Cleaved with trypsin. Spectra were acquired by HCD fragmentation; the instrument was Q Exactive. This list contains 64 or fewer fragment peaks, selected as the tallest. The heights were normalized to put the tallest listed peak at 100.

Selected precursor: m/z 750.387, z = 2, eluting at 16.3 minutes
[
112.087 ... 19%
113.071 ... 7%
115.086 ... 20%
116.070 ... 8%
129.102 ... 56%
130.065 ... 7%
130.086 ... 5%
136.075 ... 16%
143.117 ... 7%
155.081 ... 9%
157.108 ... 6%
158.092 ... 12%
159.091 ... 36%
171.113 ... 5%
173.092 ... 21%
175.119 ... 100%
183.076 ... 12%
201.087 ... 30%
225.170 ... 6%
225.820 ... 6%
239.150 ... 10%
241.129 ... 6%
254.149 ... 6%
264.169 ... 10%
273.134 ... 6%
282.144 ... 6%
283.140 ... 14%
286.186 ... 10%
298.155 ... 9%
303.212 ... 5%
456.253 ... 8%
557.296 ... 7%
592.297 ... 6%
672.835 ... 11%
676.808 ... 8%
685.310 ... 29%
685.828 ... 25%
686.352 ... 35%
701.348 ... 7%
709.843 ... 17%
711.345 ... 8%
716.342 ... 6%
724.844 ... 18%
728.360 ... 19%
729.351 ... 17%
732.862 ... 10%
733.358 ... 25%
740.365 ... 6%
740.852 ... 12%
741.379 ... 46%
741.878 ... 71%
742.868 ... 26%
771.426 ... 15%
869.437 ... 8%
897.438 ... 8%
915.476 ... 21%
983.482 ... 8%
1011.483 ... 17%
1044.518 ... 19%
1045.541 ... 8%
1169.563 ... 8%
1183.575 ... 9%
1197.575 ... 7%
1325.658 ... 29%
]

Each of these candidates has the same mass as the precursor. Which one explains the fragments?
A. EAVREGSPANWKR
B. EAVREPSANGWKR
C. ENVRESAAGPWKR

A - EAVREGSPANWKR. Compare the matched b and y ions: 11 for A, 9 for B and 5 for C.

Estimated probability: 0.99
Ions assigned:
ion	m/z
y1	175.119
y2	303.212
y6	771.426
y8	915.476
y9	1044.518
b2	201.087
b4	456.253
b7	729.351
b9	897.438
b10	1011.483
b12	1325.658
y1-18	157.108
y1-17	158.092
y2-17	286.186
y10-17(2+)	592.297
b2-18	183.076
b3-18	282.144
b7-18	711.345
a2	173.092
a10	983.482
p-18(2+)	741.379
p-17(2+)	741.878
int AV-28	143.117
int AV	171.113
int PAN	283.140
imm. R-17	112.087
imm. W	159.091